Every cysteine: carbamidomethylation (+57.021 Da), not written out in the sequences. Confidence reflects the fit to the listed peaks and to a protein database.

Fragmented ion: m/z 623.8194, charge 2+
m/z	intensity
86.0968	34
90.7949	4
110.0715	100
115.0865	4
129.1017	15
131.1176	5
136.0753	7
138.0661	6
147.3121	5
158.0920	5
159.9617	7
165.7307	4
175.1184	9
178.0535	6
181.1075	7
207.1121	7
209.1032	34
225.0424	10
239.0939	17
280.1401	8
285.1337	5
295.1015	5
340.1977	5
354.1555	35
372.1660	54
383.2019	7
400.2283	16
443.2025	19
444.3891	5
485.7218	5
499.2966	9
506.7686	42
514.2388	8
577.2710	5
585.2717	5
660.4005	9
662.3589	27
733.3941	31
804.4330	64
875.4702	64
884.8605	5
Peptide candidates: {"SFHAAAYVPAGR": 0.99}
Mods: none
Elemental formula: C57H83N17O15
Calculated mass: 1245.6255 Da
Mass error: -1.0 ppm
Bond coverage: 8 of 11
Protein: Multiple epidermal growth factor-like domains protein 8 (MEGF8, Q7Z7M0)
Residues: 1567-1578
Order taken from the database: S1-F2, P9-G11
Annotated peaks:
m/z 110.0715: H immonium
m/z 136.0753: Y immonium
m/z 158.0920: y1-NH3
m/z 175.1184: y1
m/z 181.1075: int HA-CO
m/z 207.1121: a2
m/z 209.1032: int HA
m/z 280.1401: int HAA
m/z 285.1337: int FH
m/z 354.1555: b3-H2O
m/z 372.1660: b3
m/z 383.2019: y4-NH3
m/z 400.2283: y4
m/z 443.2025: b4
m/z 499.2966: y5
m/z 506.7686: y10²⁺
m/z 514.2388: b5
m/z 585.2717: b6
m/z 662.3589: y6
m/z 733.3941: y7
m/z 804.4330: y8
m/z 875.4702: y9

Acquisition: Taxon: Homo sapiens. The proteins were cleaved with trypsin. Analysis was carried out on Q Exactive. Fragment peaks have been charge-reduced to 1+ wherever their charge could be determined.